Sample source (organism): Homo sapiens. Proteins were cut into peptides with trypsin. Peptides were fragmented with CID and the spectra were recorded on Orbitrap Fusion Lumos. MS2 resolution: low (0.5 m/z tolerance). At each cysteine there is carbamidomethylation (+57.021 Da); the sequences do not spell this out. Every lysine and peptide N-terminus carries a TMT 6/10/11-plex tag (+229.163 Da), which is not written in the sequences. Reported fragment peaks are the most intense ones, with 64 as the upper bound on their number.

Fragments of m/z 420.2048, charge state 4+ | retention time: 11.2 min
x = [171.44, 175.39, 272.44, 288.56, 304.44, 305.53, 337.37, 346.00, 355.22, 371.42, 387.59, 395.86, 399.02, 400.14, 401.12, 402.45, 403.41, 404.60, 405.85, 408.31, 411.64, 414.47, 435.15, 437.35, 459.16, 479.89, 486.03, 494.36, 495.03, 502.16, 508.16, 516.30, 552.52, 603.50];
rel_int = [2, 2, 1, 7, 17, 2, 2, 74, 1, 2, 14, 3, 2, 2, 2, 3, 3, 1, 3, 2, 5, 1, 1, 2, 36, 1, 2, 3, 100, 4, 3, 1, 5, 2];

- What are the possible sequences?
  RSPSSEDDRDER (secure, 98%)

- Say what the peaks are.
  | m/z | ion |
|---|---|
| 304.44 | y2 |
| 346.00 | y5²⁺ |
| 459.16 | b10³⁺ |
| 495.03 | b7²⁺ |

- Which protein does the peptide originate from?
  Katanin p80 WD40 repeat-containing subunit B1 (KATNB1, Q9BVA0), residues 359 to 370.

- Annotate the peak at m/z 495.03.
  m/z 495.03 is b7²⁺: the first 7 residues (RSPSSED), charge 2+.

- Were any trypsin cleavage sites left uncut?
  Yes: after R1 and R9 (2 in all).

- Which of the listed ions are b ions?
  b7 and b10.